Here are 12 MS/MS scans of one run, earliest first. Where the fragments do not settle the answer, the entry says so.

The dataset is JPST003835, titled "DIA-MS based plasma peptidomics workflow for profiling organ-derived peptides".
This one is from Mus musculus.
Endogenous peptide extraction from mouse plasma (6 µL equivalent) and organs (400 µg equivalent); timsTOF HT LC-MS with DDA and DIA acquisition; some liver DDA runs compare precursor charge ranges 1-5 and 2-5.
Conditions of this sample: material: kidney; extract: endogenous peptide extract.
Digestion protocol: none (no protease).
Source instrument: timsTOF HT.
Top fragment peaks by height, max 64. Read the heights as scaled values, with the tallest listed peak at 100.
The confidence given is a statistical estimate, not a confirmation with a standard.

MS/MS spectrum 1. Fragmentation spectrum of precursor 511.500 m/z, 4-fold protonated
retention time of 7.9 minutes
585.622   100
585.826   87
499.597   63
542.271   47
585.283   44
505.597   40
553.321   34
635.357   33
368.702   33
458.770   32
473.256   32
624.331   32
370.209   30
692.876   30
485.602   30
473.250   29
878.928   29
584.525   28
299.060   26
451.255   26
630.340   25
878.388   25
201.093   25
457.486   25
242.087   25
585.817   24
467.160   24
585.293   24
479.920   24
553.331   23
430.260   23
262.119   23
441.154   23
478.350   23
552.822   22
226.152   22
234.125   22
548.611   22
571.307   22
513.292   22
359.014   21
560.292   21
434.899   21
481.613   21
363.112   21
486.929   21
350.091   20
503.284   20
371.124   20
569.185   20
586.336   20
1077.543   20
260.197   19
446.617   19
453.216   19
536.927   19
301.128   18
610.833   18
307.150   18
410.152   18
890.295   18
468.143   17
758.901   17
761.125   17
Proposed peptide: EAAEEEDVPKQKERTHF [90%]
Monoisotopic mass: 2041.9705 Da | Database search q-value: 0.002 | Protein match: Large ribosomal subunit protein bL12m (Mrpl12, Q9DB15) | Position in protein: 117-133 | Neutral mass: 2041.971 Da
Annotation: y7++ at 473.250, y4 at 560.292, y9++ at 585.826, y10++ at 635.357, y11++ at 692.876

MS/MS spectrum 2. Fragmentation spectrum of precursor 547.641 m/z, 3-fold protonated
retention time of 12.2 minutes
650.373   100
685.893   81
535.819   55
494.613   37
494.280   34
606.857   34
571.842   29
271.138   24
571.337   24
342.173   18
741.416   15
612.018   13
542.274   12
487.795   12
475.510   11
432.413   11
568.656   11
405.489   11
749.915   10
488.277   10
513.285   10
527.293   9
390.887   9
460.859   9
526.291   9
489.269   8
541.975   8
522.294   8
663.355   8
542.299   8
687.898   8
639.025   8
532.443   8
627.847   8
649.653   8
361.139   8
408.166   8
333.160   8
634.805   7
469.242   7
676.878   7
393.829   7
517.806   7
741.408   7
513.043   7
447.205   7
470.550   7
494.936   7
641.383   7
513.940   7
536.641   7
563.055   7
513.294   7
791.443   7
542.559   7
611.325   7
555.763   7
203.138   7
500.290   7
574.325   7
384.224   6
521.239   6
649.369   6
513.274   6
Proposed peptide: AAQASAAPKAGTATGRIV [90%]
Monoisotopic mass: 1639.9006 Da | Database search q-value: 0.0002 | Protein match: ATP synthase F(1) complex catalytic subunit beta, mitochondrial (Atp5f1b, P56480) | Position in protein: 47-64 | Neutral mass: 1639.901 Da
Annotation: b3 at 271.138, b4 at 342.173, b12++ at 513.274, y11++ at 535.819, p-NH3+++ at 541.975, y12++ at 571.337, y12++ 13C at 571.842, y13++ at 606.857, y14++ at 650.373, y15-H2O++ at 676.878, y15++ at 685.893, y16-NH3++ at 741.408, y16++ at 749.915

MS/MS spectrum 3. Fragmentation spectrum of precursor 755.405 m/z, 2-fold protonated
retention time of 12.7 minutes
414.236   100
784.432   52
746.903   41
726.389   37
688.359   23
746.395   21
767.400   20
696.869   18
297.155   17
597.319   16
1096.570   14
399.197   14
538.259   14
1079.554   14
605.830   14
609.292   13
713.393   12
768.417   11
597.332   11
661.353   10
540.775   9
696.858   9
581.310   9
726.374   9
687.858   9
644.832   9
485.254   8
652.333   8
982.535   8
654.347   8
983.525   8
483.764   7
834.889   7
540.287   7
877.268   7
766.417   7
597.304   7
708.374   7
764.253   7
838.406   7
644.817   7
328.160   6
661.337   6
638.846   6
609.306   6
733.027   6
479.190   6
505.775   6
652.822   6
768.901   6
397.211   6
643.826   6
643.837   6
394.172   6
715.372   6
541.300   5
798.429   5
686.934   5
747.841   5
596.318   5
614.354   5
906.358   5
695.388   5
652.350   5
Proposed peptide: QQAAKSVAPTNPQAV [99%]
Monoisotopic mass: 1508.7947 Da | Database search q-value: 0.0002 | Protein match: Large ribosomal subunit protein bL9m (Mrpl9, Q99N94) | Position in protein: 251-265 | Neutral mass: 1508.795 Da
Annotation: PQA internal at 297.155, b3 at 328.160, y4-NH3 at 397.211, b4 at 399.197, y4 at 414.236, b11-NH3++ at 540.287, b6-H2O at 596.318, b6-NH3 at 597.304, b12++ at 597.319, b13-H2O++ at 652.333, b13-NH3++ at 652.822, b13++ at 661.353, b14-H2O++ at 687.858, b14-NH3++ at 688.359, b7-H2O at 695.388, b14++ at 696.869, y7-H2O at 708.374, b7 at 713.393, y7 at 726.374, p-H2O++ at 746.395, p-NH3++ at 746.903, b8-H2O at 766.417, b8-NH3 at 767.400, b8 at 784.432, b10 at 982.535, y10 at 983.525, b11-NH3 at 1079.554, b11 at 1096.570

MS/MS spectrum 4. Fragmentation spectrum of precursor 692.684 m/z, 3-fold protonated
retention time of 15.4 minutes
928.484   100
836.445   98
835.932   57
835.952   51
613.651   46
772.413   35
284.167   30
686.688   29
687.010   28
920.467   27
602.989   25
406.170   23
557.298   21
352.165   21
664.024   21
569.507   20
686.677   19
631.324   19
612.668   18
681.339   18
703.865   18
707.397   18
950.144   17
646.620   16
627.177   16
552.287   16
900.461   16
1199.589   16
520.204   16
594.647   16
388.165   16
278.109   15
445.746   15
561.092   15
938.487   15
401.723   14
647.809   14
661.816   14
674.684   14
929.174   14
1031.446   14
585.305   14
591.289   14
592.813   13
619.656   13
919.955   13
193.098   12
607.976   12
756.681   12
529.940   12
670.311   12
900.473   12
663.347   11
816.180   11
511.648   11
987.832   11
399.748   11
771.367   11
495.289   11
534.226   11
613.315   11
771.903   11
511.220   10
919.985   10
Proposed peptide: GYGQGAGTLSTDKGESLGIKH [90%]
Monoisotopic mass: 2075.0283 Da | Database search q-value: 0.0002 | Protein match: Cysteine and glycine-rich protein 1 (Csrp1, P97315) | Position in protein: 72-92 | Neutral mass: 2075.030 Da
Annotation: a2 at 193.098, b3 at 278.109, y2 at 284.167, b4 at 406.170, b6 at 534.226, y11++ at 592.813, p-H2O+++ at 686.677, p-NH3+++ at 687.010, y15++ at 771.903, y17++ at 835.932, y19-NH3++ at 919.955, y19++ at 928.484

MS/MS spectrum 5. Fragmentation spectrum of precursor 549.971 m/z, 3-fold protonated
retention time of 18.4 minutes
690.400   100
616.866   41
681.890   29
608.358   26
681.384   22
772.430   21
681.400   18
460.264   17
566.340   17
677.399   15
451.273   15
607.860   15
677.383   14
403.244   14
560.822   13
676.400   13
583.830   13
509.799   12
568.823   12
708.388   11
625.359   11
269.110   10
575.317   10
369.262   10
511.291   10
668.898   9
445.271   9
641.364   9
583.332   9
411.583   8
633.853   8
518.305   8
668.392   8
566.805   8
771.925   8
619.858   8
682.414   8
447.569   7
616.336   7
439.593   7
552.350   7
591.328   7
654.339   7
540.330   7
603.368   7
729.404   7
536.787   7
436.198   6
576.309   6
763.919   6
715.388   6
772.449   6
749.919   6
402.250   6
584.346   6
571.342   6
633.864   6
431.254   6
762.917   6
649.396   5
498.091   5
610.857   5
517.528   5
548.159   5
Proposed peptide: LVRGNHKNVLTFYS [99%]
Monoisotopic mass: 1646.8893 Da | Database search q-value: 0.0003 | Protein match: Solute carrier family 12 member 1 (Slc12a1, P55014) | Position in protein: 1082-1095 | Neutral mass: 1646.891 Da
Annotation: y2 at 269.110, b3 at 369.262, b7++ at 403.244, b8++ at 460.264, b9++ at 509.799, b5 at 540.330, b10++ at 566.340, b11-H2O++ at 607.860, b11-NH3++ at 608.358, b11++ at 616.866, b6 at 677.383, b12-H2O++ at 681.400, b12-NH3++ at 681.890, b12++ at 690.400, b13-H2O++ at 762.917, b13++ at 771.925

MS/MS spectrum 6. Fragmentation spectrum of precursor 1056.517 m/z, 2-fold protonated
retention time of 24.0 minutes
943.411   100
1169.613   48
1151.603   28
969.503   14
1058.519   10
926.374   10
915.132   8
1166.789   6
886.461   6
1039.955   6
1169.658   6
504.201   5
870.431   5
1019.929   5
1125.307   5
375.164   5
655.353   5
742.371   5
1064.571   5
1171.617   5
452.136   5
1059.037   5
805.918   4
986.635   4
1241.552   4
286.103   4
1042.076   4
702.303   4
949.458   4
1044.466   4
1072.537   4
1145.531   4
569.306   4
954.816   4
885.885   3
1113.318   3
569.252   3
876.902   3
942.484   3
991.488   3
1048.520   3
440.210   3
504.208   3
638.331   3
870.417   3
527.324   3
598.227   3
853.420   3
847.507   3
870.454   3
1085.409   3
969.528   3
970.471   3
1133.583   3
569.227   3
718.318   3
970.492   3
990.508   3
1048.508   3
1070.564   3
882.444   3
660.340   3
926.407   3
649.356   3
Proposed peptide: VQGPSVSSQVTVPENVENQN [90%]
Monoisotopic mass: 2111.0131 Da | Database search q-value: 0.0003 | Protein match: Low-density lipoprotein receptor-related protein 2 (Lrp2, A2ARV4) | Position in protein: 4540-4559 | Neutral mass: 2111.019 Da
Annotation: y3 at 375.164, y4 at 504.208, b7 at 655.353, b8 at 742.371, b9-NH3 at 853.420, b9 at 870.431, y8-NH3 at 926.374, y8 at 943.411, b10 at 969.503, b11 at 1070.564, b12-H2O at 1151.603, b12 at 1169.613

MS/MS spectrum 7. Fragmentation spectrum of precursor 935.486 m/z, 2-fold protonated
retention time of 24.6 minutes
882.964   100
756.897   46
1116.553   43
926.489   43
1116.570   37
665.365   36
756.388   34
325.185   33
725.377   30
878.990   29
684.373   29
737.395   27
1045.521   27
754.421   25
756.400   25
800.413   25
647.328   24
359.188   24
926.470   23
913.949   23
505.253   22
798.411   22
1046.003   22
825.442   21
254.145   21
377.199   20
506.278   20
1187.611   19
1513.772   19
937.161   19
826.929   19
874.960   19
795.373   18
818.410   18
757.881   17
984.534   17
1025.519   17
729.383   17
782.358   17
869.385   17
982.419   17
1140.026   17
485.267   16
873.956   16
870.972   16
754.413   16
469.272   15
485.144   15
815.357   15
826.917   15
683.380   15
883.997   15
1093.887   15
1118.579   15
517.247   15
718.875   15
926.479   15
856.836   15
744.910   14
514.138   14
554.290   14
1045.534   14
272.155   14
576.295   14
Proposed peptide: GTLSPNLAAPERSAQTGLS [90%]
Monoisotopic mass: 1868.9592 Da | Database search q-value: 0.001 | Protein match: Rho guanine nucleotide exchange factor 1 (Arhgef1, Q61210) | Position in protein: 902-920 | Neutral mass: 1868.957 Da
Annotation: b3-H2O at 254.145, PNL internal at 325.185, b4 at 359.188, y4 at 377.199, y5 at 505.253, y6 at 576.295, b7-H2O at 665.365, b7 at 683.380, b8-NH3 at 737.395, b8 at 754.413, y15++ at 756.400, b9 at 825.442, b18-H2O++ at 873.956, b18++ at 882.964, p-H2O++ at 926.479, y10 at 1045.534, y11 at 1116.570, y12 at 1187.611

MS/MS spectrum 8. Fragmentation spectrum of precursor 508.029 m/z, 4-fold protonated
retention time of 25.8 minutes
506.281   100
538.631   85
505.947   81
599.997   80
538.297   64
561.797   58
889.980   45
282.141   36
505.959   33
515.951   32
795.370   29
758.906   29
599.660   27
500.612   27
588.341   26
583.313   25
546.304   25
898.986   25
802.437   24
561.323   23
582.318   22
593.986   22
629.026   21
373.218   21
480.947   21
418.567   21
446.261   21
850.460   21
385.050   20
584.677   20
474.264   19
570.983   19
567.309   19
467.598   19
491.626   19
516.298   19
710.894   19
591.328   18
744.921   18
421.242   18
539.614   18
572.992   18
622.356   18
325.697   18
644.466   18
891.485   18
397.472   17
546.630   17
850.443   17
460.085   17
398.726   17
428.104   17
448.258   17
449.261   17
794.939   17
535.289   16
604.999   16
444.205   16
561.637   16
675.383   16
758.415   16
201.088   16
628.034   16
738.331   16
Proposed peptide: (ac)-MNRFFGKAKPKAPPPSLT [80%] or none of these [20%]
Neutral mass: 2028.087 Da
Annotation: b3 at 444.205, b13+++ at 505.947, b13+++ 13C at 506.281, b14+++ at 538.297, b14+++ 13C at 538.631, b9++ at 561.797, b16+++ at 599.660, b5 at 738.331, b13++ at 758.415, b6 at 795.370, b16-H2O++ at 889.980, b16++ at 898.986

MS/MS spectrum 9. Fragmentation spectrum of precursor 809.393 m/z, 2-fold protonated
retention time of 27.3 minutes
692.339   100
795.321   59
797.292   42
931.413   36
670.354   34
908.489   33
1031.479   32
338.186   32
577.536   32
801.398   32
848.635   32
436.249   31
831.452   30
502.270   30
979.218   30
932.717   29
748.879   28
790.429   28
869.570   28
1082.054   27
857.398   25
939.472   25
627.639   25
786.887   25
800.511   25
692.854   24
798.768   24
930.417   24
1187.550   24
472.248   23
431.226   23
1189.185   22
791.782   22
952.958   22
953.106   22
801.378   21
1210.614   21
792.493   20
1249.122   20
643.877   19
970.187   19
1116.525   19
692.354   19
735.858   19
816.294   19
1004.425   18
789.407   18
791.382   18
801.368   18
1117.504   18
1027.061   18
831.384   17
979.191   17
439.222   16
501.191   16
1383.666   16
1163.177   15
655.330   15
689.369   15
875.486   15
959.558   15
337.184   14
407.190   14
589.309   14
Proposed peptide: FSPVASVESASGETLH [90%]
Monoisotopic mass: 1616.7682 Da | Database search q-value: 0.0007 | Protein match: Alpha-2-HS-glycoprotein (Ahsg, P29699) | Position in protein: 304-319 | Neutral mass: 1616.771 Da
Annotation: b4 at 431.226, b5 at 502.270, b6 at 589.309, b7-H2O at 670.354, y14++ at 692.339, y15++ at 735.858, y8 at 801.378, y9 at 930.417, y11 at 1116.525, y12 at 1187.550, y14 at 1383.666

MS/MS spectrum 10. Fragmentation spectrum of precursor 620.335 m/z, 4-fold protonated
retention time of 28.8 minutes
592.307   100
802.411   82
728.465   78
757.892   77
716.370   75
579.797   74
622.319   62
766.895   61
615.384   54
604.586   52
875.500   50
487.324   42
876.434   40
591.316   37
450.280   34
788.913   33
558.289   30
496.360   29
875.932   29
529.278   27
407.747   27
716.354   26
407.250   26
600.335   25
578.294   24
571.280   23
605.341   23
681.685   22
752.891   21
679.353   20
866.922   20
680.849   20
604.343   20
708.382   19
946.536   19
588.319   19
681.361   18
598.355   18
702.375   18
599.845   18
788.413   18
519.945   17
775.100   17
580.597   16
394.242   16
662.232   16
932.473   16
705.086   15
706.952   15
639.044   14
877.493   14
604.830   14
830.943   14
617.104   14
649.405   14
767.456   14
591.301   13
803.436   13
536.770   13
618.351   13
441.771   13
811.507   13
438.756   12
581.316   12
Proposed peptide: SAIESRQARPTYATAM(ox)LQNLLK [90%]
Monoisotopic mass: 2477.3060 Da | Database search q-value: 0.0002 | Protein match: Unconventional myosin-VI (Myo6, Q64331) | Position in protein: 1241-1262 | Neutral mass: 2477.311 Da
Annotation: y4 at 487.324, y5-NH3 at 598.355, y5 at 615.384, b12++ at 680.849, b13++ at 716.370, y6 at 728.465, b14-H2O++ at 757.892, b14++ at 766.895, b15++ at 802.411, y7-CH4SO at 811.507, b16-H2O++ at 866.922, y7 at 875.500, b16++ at 875.932, b16++ 13C at 876.434, b17++ at 932.473, y8 at 946.536

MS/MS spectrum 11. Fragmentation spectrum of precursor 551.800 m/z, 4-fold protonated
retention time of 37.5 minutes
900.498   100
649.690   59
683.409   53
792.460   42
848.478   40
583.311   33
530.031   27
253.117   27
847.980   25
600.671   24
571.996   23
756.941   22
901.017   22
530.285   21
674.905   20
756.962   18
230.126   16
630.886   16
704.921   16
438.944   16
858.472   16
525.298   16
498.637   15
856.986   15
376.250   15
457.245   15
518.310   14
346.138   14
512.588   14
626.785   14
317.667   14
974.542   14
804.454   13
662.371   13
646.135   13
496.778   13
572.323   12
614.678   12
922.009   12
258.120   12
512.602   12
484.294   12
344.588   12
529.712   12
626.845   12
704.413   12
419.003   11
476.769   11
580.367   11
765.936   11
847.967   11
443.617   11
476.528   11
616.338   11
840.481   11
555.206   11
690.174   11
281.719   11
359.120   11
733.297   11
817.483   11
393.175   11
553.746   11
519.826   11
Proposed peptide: AWFSEAFGKVKEKLKTTFS [90%]
Monoisotopic mass: 2203.1677 Da | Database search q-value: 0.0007 | Protein match: Apolipoprotein C-I (Apoc1, P34928) | Position in protein: 70-88 | Neutral mass: 2203.171 Da
Annotation: a2 at 230.126, y2 at 253.117, b2 at 258.120, y5 at 583.311, y16+++ at 600.671, y17+++ at 649.690, y12-NH3++ at 674.905, y12++ at 683.409, y13++ at 756.941, y14++ at 792.460, y15-H2O++ at 847.980, y15-NH3++ at 848.478, y15++ at 856.986, y16++ at 900.498

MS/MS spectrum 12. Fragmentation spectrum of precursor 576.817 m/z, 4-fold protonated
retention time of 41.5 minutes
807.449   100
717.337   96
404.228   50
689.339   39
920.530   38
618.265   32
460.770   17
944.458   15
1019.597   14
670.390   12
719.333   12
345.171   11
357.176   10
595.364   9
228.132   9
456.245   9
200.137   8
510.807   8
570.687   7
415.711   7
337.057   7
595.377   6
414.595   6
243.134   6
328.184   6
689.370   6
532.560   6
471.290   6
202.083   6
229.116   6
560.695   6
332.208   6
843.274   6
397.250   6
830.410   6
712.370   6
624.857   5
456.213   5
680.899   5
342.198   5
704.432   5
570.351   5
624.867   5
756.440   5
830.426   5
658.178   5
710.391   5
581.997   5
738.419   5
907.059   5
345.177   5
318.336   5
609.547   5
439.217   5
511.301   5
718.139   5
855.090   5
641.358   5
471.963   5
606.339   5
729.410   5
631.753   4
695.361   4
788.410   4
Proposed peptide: TMRDNVINLEVVLPDGRLLH [90%]
Monoisotopic mass: 2303.2420 Da | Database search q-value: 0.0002 | Protein match: Probable D-lactate dehydrogenase, mitochondrial (Ldhd, Q7TNG8) | Position in protein: 182-201 | Neutral mass: 2303.239 Da
Annotation: IN internal at 228.132, EV internal at 229.116, LE internal at 243.134, EVV internal at 328.184, NLE internal at 357.176, y7++ at 404.228, b7++ at 415.711, NLEV internal at 456.245, y8++ at 460.770, y5 at 595.364, b5 at 618.265, y12++ at 680.899, a6 at 689.339, y6 at 710.391, b6 at 717.337, y13-NH3++ at 729.410, y7 at 807.449, b7 at 830.426, y8 at 920.530, b8 at 944.458, y9 at 1019.597